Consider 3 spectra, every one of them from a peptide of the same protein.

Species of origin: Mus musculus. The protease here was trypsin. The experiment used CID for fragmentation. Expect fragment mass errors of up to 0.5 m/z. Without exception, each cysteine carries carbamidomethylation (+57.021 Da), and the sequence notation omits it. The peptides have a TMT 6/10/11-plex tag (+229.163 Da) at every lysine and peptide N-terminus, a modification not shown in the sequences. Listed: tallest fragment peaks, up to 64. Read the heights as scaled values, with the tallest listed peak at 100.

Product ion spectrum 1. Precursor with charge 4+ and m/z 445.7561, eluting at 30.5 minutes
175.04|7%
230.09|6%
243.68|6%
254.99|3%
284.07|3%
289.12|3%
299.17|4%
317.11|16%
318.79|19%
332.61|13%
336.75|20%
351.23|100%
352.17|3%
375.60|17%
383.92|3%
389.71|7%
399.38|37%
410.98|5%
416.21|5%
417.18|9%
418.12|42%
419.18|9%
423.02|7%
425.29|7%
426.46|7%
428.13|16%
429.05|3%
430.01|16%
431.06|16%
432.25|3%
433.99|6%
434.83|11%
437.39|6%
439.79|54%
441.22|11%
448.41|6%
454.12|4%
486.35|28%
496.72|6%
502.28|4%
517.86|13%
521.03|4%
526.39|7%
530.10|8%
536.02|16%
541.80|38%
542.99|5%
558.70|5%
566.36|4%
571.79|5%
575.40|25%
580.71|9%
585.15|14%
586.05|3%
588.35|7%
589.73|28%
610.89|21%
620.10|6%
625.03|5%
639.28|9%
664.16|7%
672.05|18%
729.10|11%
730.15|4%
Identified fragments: [(175.04, "y1"), (289.12, "a1"), (317.11, "b1"), (351.23, "y9(3+)"), (399.38, "b9(3+) or y7(2+)"), (418.12, "a2"), (428.13, "b2-H2O"), (429.05, "b2-H2O iso1"), (441.22, "precursor-H2O(4+)"), (486.35, "y4"), (536.02, "b13(3+)"), (585.15, "y5"), (586.05, "y5 iso1"), (729.10, "b5"), (730.15, "b5 iso1")]
Peptide: SEPADRPGRVPLTR (98%)

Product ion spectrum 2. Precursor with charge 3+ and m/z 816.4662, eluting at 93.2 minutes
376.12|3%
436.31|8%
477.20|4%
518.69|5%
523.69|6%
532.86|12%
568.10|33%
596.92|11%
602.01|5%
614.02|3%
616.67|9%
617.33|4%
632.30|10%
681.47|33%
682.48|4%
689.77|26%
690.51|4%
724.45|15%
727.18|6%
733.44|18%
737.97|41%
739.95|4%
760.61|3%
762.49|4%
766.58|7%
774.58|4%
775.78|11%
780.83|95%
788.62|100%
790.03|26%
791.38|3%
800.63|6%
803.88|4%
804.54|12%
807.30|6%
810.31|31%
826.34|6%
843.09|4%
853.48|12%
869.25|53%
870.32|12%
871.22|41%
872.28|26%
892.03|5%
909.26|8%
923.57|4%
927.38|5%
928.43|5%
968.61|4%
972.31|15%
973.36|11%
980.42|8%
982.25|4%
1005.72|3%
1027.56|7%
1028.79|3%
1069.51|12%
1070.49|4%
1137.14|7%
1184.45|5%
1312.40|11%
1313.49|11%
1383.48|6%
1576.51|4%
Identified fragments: [(532.86, "b8(2+)"), (568.10, "b9(2+)"), (596.92, "b10(2+)"), (602.01, "y5"), (614.02, "b4"), (632.30, "b11(2+)"), (689.77, "b12(2+)"), (724.45, "b13-H2O(2+)"), (727.18, "b5"), (733.44, "b13(2+)"), (760.61, "y15(2+)"), (780.83, "b14-H2O(2+)"), (790.03, "b14(2+)"), (810.31, "precursor-H2O(3+)"), (826.34, "b6"), (869.25, "y8"), (870.32, "y8 iso1"), (909.26, "b7-H2O or y18-NH3(2+)"), (923.57, "b17(2+)"), (927.38, "b7"), (980.42, "b18(2+)"), (982.25, "y9"), (1069.51, "y10"), (1070.49, "y10 iso1"), (1137.14, "b21(2+)"), (1184.45, "y11"), (1312.40, "y13"), (1313.49, "y13 iso1"), (1383.48, "y14")]
Peptide: VDAVLVTHAGADSLPGLNSLLR (99%)

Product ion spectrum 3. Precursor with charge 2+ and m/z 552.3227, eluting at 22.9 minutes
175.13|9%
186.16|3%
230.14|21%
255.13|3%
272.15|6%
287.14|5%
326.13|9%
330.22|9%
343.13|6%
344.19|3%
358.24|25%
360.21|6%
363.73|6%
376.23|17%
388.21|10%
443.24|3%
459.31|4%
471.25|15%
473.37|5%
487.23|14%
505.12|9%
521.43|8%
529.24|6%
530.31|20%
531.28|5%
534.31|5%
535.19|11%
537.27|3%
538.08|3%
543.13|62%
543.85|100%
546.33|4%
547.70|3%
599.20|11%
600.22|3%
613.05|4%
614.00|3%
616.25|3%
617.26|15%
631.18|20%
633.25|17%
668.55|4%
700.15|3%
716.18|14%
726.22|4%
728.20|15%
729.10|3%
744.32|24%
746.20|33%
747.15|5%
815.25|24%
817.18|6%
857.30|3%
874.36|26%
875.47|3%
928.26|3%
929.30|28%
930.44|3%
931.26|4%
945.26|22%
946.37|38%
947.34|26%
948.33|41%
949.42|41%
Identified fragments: [(175.13, "y1"), (287.14, "b1"), (388.21, "b2"), (487.23, "b3"), (543.13, "precursor-H2O(2+)"), (599.20, "y6-H2O"), (613.05, "b5-H2O"), (617.26, "y6"), (631.18, "b5"), (716.18, "y7"), (726.22, "b6-H2O"), (744.32, "b6"), (815.25, "b7"), (817.18, "y8"), (929.30, "b8"), (930.44, "b8 iso1")]
Peptide: GTVGSIANR (99%)

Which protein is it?
Microtubule-associated protein 1S (Map1s, Q8C052).

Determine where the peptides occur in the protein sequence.
VDAVLVTHAGADSLPGLNSLLR (278-299), GTVGSIANR (479-487), SEPADRPGRVPLTR (815-828).

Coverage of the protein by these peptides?
The peptides cover 45 of the 973 residues, i.e. 5%.